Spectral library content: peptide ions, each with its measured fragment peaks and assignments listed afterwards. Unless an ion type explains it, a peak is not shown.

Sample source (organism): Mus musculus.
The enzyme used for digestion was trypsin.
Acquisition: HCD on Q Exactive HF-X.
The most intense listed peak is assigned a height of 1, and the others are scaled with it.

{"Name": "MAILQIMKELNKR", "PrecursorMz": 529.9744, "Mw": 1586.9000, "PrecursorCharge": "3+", "x": [175.09, 175.12, 203.08, 227.18, 242.15, 316.17, 355.23, 426.27, 516.31, 571.33, 571.82, 580.33, 636.88, 659.38, 693.42, 728.94, 787.48, 918.52, 1014.57, 1031.60, 1142.63, 1159.66, 1272.75], "abundance": [0.97, 0.40, 0.77, 0.12, 0.47, 0.18, 0.32, 0.12, 0.24, 0.25, 0.47, 0.42, 1.00, 0.36, 0.82, 0.97, 0.41, 0.59, 0.03, 0.41, 0.02, 0.16, 0.05], "ann": ["a2", "y1", "b2", "IL internal", "LQ internal", "b3", "ILQ internal", "AILQ internal", "y8(2+)", "y9-H2O(2+)", "y9-NH3(2+)", "y9(2+)", "y10(2+)", "y5", "y11(2+)", "y12(2+)", "y6", "y7", "y8-NH3", "y8", "y9-NH3", "y9", "y10"]}
Posterior probability: 99%

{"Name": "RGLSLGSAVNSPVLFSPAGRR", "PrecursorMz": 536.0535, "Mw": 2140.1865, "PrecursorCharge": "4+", "x": [169.13, 173.13, 174.09, 175.12, 197.13, 201.12, 202.08, 327.19, 362.71, 395.72, 414.25, 452.26, 550.32, 584.35, 593.84, 642.35, 650.86, 653.37, 700.39, 714.43, 742.42, 813.50, 841.49, 886.49, 903.51, 955.54, 1002.58, 1024.54, 1099.64], "abundance": [0.17, 0.05, 0.05, 0.28, 0.16, 0.10, 0.07, 0.08, 0.11, 0.08, 0.24, 0.18, 0.67, 0.27, 0.34, 0.36, 1.00, 0.32, 0.35, 0.35, 0.66, 0.10, 0.12, 0.09, 0.06, 0.04, 0.02, 0.02, 0.02], "ann": ["PV-CO internal", "LS-CO internal", "NS-CO internal", "y1", "PV internal", "LS internal", "NS internal", "b7-H2O(2+)", "b8-H2O(2+)", "y7(2+)", "b4", "y8(2+)", "y10(2+)", "b6", "y11(2+)", "y12-NH3(2+)", "y12(2+)", "b7-H2O", "y13(2+)", "a8", "b8", "a9", "b9", "y8-NH3", "y8", "b10", "y9", "b11-H2O", "y10"]}
Posterior probability: 99%

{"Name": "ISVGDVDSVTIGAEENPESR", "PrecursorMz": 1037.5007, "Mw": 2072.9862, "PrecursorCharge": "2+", "x": [169.10, 173.13, 175.12, 183.11, 187.11, 201.12, 262.15, 272.12, 341.14, 359.16, 387.15, 454.23, 472.24, 488.25, 553.29, 602.29, 668.32, 686.33, 731.33, 854.41, 860.38, 931.40, 955.47, 988.43, 1101.52, 1202.56, 1301.62, 1388.67, 1503.69, 1602.76], "abundance": [0.08, 0.07, 0.27, 0.07, 0.08, 0.14, 0.14, 0.13, 0.10, 0.08, 0.08, 0.08, 0.10, 0.27, 0.07, 0.15, 0.07, 0.10, 0.12, 0.07, 0.19, 0.14, 0.12, 1.00, 0.37, 0.77, 0.19, 0.23, 0.38, 0.11], "ann": ["SV-H2O internal", "a2", "y1", "b2-H2O", "SV internal", "b2", "y2", "VGD internal", "ENP internal", "SVGD internal", "GDVD internal", "b5-H2O", "b5", "y4", "b6-H2O", "y5", "b7-H2O", "b7", "y6", "b9-H2O", "y7", "y8", "b10-H2O", "y9", "y10", "y11", "y12", "y13", "y14", "y15"]}
Posterior probability: 99%

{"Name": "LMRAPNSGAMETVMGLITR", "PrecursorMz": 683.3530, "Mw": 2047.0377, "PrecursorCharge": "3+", "x": [175.12, 201.12, 217.14, 261.09, 302.15, 344.13, 362.14, 389.25, 401.23, 414.21, 441.22, 449.73, 472.27, 502.34, 515.25, 559.36, 690.40, 770.41, 789.47, 827.42, 870.46, 890.51, 898.46, 1019.55, 1029.49, 1130.54, 1150.60, 1158.53, 1241.57, 1259.58], "abundance": [0.27, 0.19, 0.11, 0.12, 0.05, 0.11, 0.06, 0.12, 0.07, 0.11, 0.07, 0.18, 0.05, 0.10, 0.07, 0.78, 1.00, 0.07, 0.36, 0.16, 0.21, 0.47, 0.66, 0.29, 0.22, 0.05, 0.10, 0.09, 0.09, 0.06], "ann": ["y1", "b3(2+)", "a2", "ME internal", "MGL internal", "MET-H2O internal", "MET internal", "y3", "b3", "b8(2+)", "b9-NH3(2+)", "b9(2+)", "b4", "y4", "b10(2+)", "y5", "y6", "b7", "y7", "b8", "a9", "y8", "b9", "y9", "b10", "a11", "y10", "b11", "b12-H2O", "b12"]}
Posterior probability: 99%